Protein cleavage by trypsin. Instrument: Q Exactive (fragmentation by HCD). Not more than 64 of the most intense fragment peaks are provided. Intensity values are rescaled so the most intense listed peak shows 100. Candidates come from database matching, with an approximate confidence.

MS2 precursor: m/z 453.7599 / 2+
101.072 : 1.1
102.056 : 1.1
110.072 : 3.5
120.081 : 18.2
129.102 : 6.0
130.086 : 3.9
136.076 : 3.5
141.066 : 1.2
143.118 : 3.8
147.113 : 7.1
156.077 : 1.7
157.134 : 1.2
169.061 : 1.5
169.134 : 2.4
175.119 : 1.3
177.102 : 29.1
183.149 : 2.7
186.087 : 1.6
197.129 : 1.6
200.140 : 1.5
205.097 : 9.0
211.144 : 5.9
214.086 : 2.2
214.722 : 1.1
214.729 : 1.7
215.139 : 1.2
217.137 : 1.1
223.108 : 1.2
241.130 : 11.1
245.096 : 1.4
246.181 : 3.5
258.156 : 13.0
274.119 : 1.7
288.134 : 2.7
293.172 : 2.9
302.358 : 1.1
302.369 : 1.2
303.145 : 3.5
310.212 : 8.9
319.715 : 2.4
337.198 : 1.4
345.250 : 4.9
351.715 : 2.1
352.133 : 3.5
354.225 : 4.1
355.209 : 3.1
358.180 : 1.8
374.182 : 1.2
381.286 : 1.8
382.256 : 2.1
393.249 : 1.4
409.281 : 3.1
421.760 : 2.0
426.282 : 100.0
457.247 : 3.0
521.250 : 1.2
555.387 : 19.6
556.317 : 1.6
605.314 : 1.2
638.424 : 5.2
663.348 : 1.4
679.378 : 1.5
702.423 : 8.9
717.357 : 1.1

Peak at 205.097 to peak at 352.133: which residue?
The residue matching the gap of 147.036 is methionine (M) with oxidation, residue mass 147.035.

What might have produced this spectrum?
GFM[Oxidation]PIVVK [firm]

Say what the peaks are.
m/z 147.113: y1
m/z 246.181: y2
m/z 345.250: y3
m/z 555.387: y5
m/z 702.423: y6
m/z 351.715: y6++
m/z 205.097: b2
m/z 352.133: b3
m/z 129.102: y1-H2O
m/z 130.086: y1-NH3
m/z 638.424: y6-CH4SO
m/z 319.715: y6-CH4SO++
m/z 288.134: b3-CH4SO
m/z 177.102: a2
m/z 421.760: prec-CH4SO++
m/z 310.212: PIV internal
m/z 358.180: M[Oxidation]PI internal
m/z 409.281: PIVV internal
m/z 457.247: M[Oxidation]PIV internal
m/z 120.081: imm(F)

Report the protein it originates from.
Cytochrome c oxidase subunit 2 (coxB, A0A2S6EUF6), residues 239 to 246 (other genes whose proteins hold it: 1).

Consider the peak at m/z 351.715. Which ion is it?
m/z 351.715 is labelled y6++, which refers to the last 6 residues (MPIVVK), charge 2+.

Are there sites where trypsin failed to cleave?
Missed cleavages: none.

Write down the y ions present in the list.
y1, y2, y3, y5 and y6.